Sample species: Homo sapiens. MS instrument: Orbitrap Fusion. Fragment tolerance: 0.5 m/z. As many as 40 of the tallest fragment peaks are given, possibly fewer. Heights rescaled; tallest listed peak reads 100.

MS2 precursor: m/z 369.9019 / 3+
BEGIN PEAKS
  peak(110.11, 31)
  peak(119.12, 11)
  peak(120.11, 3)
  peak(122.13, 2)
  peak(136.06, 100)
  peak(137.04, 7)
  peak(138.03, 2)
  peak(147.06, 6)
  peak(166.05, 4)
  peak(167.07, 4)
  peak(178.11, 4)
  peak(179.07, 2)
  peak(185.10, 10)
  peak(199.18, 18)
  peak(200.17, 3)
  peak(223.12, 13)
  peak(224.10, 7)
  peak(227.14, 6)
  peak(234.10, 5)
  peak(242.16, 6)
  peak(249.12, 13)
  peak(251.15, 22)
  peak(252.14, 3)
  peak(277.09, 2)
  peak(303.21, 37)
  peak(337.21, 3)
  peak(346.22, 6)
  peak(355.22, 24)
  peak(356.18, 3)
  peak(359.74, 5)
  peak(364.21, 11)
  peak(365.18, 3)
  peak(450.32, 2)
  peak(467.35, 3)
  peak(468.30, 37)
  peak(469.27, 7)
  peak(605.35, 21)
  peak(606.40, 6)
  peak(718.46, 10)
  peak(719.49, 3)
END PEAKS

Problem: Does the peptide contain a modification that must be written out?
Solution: Yes, this peptide has a heavy SILAC label on R9.

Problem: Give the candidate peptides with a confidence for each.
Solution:
#1 YLLLHLLGR(+10.01), probability 99%

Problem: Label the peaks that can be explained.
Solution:
- 185.10: y1
- 242.16: y2
- 355.22: y3
- 178.11: y3++
- 468.30: y4
- 605.35: y5
- 303.21: y5++
- 718.46: y6
- 359.74: y6++
- 277.09: b2
- 337.21: y3-H2O
- 249.12: a2
- 364.21: parent-H2O+++
- 110.11: H immonium
- 136.06: Y immonium
- 356.18: y3 M+1
- 469.27: y4 M+1
- 606.40: y5 M+1
- 719.49: y6 M+1

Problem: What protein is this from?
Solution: Serine/threonine-protein kinase tousled-like 1 (TLK1, Q9UKI8), residues 456 to 464 (shared; other genes: 1).

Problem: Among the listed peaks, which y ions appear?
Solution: y1, y2, y3, y4, y5 and y6.

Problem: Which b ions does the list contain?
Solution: b2.

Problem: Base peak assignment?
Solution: The signal at m/z 136.06 corresponds to Y immonium, namely the immonium ion of tyrosine.